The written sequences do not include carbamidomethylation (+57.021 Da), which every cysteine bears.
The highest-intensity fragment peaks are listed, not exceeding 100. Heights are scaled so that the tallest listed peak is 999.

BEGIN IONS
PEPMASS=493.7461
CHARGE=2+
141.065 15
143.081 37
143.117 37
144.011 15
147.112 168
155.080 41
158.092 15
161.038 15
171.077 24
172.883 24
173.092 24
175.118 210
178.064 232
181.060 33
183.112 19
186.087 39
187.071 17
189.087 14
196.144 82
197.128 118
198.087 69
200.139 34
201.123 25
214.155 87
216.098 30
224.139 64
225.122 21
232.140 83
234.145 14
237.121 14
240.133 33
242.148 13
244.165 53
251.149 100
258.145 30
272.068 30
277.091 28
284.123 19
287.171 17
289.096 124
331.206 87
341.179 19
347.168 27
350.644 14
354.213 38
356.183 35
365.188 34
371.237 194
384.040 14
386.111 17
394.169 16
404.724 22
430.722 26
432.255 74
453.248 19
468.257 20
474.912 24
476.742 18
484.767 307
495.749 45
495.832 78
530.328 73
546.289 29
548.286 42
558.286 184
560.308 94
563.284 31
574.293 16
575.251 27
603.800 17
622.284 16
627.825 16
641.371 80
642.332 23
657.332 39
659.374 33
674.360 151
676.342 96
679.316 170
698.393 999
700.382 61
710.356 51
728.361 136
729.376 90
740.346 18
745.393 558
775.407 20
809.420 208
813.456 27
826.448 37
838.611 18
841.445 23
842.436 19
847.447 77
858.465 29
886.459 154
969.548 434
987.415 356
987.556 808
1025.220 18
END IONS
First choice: CQGGVNPVR 99%
Modifications: only the fixed ones
Mass error: +1.3 ppm
Share of listed intensity explained: 23%
Cleavages seen: 5 of 8
From protein: Sortilin (SORT1, Q99523)
Organism: Homo sapiens
Peak labels:
698.393,y7
175.118,y1
809.420,y8-17
371.237,y3
289.096,b2
641.371,y6
354.213,y3-17
826.448,y8
272.068,b2-17
468.257,y4-17
386.111,b4-17
158.092,y1-17

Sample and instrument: The sample was taken from Homo sapiens. Sample conditions: material: kidney glomeruli (laser-microdissected, FFPE biopsy); clinical group: control (time zero kidney transplant). For digestion, trypsin was used. Mass spectrometer: Q Exactive.